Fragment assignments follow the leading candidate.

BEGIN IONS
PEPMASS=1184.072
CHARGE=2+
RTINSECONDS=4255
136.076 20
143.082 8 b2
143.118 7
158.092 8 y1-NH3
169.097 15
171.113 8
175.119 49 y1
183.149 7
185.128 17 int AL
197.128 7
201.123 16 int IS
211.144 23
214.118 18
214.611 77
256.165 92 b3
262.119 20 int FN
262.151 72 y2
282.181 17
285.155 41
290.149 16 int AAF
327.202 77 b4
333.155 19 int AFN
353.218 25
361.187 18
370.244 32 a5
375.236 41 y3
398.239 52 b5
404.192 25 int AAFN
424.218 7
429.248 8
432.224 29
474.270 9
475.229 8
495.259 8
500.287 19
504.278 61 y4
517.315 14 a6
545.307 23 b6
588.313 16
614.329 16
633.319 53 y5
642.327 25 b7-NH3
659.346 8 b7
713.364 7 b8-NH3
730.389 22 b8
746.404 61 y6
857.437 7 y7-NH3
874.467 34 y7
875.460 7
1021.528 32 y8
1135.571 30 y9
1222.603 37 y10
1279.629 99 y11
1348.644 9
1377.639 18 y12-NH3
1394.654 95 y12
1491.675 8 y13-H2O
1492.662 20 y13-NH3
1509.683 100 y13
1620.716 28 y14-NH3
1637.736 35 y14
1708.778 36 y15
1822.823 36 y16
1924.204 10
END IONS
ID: AALAAFNAQN[Deamidated]N[Deamidated]GSNFQLEEISR
Match confidence: 0.99
Not ruled out: none in contention
Modified residues: deamidation on N10 and deamidation on N11 | Chemical formula: C101H155N29O37 | Matched intensity: 77% | Bond coverage: 20 of 21 | Protein: Alpha-2-HS-glycoprotein (AHSG, P02765) | Protein positions: 166-187 | Neutral mass: 2366.129 Da

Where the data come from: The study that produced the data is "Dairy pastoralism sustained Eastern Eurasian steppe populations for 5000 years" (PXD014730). Sample origin: Homo sapiens. Sample conditions: material: dental calculus; extract: demineralized, SP3 protein extraction. The protease here was trypsin. Run on Q Exactive.